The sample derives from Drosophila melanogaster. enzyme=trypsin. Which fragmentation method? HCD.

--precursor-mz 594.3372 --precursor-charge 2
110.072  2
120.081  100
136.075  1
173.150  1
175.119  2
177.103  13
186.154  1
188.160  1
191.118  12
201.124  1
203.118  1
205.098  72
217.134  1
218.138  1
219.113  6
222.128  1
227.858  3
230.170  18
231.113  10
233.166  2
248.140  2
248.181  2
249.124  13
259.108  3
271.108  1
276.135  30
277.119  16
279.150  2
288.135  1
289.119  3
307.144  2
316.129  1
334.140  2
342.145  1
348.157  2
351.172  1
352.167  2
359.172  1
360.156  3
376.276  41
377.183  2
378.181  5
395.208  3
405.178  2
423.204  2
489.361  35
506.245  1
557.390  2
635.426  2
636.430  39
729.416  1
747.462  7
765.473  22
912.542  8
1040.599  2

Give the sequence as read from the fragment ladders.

Since the precursor at m/z 594.3372 has charge 2+, its neutral mass is 1186.660 Da.

Reading from the C-terminal end, the y series starts at water plus a proton (19.018):
y1 376.276: +357.258 = K(+229.16)
y2 489.361: +113.085 = L/I
y3 636.430: +147.069 = F
y4 765.473: +129.043 = E
y5 912.542: +147.069 = F
y? 1040.599: +128.057 = a gap (could be Q, or A + G, in either order)
Beyond the last y ion, up to the whole peptide (MH+): 147.07 = F

b series, reading in from the N-terminus, initial value a proton (1.007):
b2 205.098: +204.091 = a gap (could be F + G, in either order)
b3 276.135: +71.037 = A
b4 423.204: +147.069 = F

Across the two ladders, b 205.098 to the complement of y 1040.599: 57.02 = G

Record: peptide FGAFEFLK[TMT6plex], matched; mass 1186.659 Da, calculated. The masses do not tell L from I, so that choice is not read from the ladders.

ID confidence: firm
Annotated peaks:
120.081: Imm-F
205.098: b2
376.276: y1
636.430: y3
489.361: y2
276.135: b3
765.473: y4
230.170: whole tag
277.119: internal FE
249.124: internal FE-CO
177.103: a2
191.118: internal AF-CO
912.542: y5
747.462: y4-H2O
219.113: internal AF
395.208: a4
259.108: internal FE-H2O
248.140: a3
405.178: internal GAFE
348.157: internal AFE
423.204: b4
1040.599: y7